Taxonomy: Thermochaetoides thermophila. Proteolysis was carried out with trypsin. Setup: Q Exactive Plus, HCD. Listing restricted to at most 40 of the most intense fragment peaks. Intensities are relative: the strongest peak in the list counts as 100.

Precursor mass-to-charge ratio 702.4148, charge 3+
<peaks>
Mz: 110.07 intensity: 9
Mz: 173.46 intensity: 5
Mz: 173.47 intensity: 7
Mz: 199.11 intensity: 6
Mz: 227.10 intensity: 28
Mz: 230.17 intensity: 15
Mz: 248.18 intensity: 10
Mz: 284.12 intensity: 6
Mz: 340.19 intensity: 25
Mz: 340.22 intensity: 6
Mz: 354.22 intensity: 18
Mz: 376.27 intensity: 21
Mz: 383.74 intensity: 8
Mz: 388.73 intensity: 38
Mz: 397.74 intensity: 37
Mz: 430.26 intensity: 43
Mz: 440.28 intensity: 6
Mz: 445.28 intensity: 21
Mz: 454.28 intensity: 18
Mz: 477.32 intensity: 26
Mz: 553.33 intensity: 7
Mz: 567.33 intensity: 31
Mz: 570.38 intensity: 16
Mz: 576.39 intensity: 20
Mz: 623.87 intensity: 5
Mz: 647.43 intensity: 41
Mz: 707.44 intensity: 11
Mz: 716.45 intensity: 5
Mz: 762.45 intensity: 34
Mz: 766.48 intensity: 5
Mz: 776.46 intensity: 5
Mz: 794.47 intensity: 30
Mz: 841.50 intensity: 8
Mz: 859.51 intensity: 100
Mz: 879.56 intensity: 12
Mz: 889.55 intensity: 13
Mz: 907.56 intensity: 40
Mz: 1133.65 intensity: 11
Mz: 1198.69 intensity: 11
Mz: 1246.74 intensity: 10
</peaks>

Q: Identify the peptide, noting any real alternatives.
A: (tmt)-IGLGHSLPELPN(deam)AVTK(tmt)
Confidence: high, 99%

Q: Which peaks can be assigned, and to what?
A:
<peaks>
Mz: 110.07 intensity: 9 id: Imm-H
Mz: 173.46 intensity: 5 id: n/a
Mz: 173.47 intensity: 7 id: n/a
Mz: 199.11 intensity: 6 id: internal PE-28
Mz: 227.10 intensity: 28 id: internal PE
Mz: 230.17 intensity: 15 id: intact tag
Mz: 248.18 intensity: 10 id: n/a
Mz: 284.12 intensity: 6 id: internal PN(deam)A
Mz: 340.19 intensity: 25 id: internal LPE
Mz: 340.22 intensity: 6 id: n/a
Mz: 354.22 intensity: 18 id: b5(2+)
Mz: 376.27 intensity: 21 id: y1
Mz: 383.74 intensity: 8 id: n/a
Mz: 388.73 intensity: 38 id: b6-18(2+)
Mz: 397.74 intensity: 37 id: b6(2+)
Mz: 430.26 intensity: 43 id: y6(2+)
Mz: 440.28 intensity: 6 id: n/a
Mz: 445.28 intensity: 21 id: b7-18(2+)
Mz: 454.28 intensity: 18 id: b7(2+)
Mz: 477.32 intensity: 26 id: y2
Mz: 553.33 intensity: 7 id: n/a
Mz: 567.33 intensity: 31 id: b9(2+)
Mz: 570.38 intensity: 16 id: b4
Mz: 576.39 intensity: 20 id: y3
Mz: 623.87 intensity: 5 id: b10(2+)
Mz: 647.43 intensity: 41 id: y4
Mz: 707.44 intensity: 11 id: b5
Mz: 716.45 intensity: 5 id: n/a
Mz: 762.45 intensity: 34 id: y5
Mz: 766.48 intensity: 5 id: a6
Mz: 776.46 intensity: 5 id: b6-18
Mz: 794.47 intensity: 30 id: b6
Mz: 841.50 intensity: 8 id: y6-18
Mz: 859.51 intensity: 100 id: y6
Mz: 879.56 intensity: 12 id: a7
Mz: 889.55 intensity: 13 id: b7-18
Mz: 907.56 intensity: 40 id: b7
Mz: 1133.65 intensity: 11 id: b9
Mz: 1198.69 intensity: 11 id: y9
Mz: 1246.74 intensity: 10 id: b10
</peaks>

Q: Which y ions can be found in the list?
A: y1, y2, y3, y4, y5, y6 and y9.

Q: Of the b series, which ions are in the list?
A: b4, b5, b6, b7, b9 and b10.